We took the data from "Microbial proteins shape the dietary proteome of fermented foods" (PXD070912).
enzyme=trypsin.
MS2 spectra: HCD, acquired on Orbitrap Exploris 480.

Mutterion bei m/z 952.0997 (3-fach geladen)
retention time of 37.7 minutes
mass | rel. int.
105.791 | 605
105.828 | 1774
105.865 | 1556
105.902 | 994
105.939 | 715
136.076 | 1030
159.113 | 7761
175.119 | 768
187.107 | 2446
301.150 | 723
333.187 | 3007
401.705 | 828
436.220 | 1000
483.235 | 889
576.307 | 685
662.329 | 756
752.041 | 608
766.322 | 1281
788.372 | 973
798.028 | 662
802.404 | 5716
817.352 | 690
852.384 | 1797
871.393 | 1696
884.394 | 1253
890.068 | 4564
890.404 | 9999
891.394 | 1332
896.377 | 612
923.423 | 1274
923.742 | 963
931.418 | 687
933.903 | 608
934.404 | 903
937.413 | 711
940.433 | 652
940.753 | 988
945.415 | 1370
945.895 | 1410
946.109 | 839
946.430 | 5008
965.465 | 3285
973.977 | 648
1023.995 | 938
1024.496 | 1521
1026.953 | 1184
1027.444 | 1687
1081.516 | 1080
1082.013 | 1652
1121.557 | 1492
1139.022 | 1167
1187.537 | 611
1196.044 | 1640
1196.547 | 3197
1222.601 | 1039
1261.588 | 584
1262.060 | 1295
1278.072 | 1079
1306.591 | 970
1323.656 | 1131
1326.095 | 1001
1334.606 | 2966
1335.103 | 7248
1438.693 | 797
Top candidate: SVGGYNDDTNKQHDTTGVYPEKDTGR - 99%
PTMs: none | Formula: C118H180N36O47 | Calculated monoisotopic mass: 2853.2802 Da | Precursor error: -1.0 ppm | Bonds covered: 16 of 25 | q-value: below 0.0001 | Observed mass: 2853.277 Da | Order not shown by the fragments: S1-V2, T9-Q12, G17-V18, P20-E21, K22-D23, T24-G25
Assignments:
Imm-Y 136.076
a2 159.113
y1 175.119
b2 187.107
b4 301.150
y3 333.187
y7++ 401.705
y8++ 483.235
y5 576.307
y12++ 662.329
b14++ 766.322
y14++ 788.372
y7 802.404
y24+++ 890.068
y24+++ M+1 890.404
b18++ 945.415
precursor-NH3+++ 946.430
y8 965.465
y18++ 1023.995
y18++ M+1 1024.496
b19++ 1026.953
y19++ 1081.516
y19++ M+1 1082.013
y10 1121.557
y20++ 1139.022
y21-NH3++ 1187.537
y21++ 1196.044
y21++ M+1 1196.547
y11 1222.601
y12 1323.656
y24-NH3++ 1326.095
y24++ 1334.606
y24++ M+1 1335.103
y13 1438.693